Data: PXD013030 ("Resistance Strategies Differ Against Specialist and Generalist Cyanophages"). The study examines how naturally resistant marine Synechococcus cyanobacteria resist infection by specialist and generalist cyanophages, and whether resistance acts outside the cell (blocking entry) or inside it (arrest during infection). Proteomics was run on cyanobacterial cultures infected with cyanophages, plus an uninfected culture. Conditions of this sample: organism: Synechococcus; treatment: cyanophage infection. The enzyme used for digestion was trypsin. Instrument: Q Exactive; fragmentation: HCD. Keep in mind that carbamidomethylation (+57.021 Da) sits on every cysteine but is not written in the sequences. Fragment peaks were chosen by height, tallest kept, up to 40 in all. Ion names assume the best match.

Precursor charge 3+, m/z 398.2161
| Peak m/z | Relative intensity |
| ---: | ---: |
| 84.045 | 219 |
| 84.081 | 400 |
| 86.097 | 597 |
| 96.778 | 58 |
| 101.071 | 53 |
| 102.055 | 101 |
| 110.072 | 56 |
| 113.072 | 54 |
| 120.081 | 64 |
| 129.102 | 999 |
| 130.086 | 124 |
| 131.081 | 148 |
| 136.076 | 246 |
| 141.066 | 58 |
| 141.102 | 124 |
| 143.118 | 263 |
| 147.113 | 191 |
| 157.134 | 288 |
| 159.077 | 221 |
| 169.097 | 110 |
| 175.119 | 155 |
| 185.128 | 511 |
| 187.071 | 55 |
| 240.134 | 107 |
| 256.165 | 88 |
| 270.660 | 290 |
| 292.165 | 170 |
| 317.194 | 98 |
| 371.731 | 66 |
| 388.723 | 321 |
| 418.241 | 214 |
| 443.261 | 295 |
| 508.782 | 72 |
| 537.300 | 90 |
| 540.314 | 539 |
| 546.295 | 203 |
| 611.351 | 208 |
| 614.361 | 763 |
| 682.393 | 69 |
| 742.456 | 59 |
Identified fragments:
y1: 175.119
y3: 317.194
y4: 418.241
y6: 614.361
y7: 742.456
y7++: 371.731
y10++: 546.295
b2: 159.077
y9-H2O++: 508.782
b2-H2O: 141.066
a2: 131.081
imm. E-H2O: 84.045
imm. K-NH3: 84.081
imm. E: 102.055
imm. Y: 136.076
Interpretation: TGEYKPVTAAR
Conf.: very high
Alternatives: none
Precursor mass error: +1.4 ppm; Intensity explained: 35%; Backbone bonds with an ion: 7 of 10; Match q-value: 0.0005; Termini: one end was not made by the enzyme; Order taken from the database: E3-Y4, P6-V7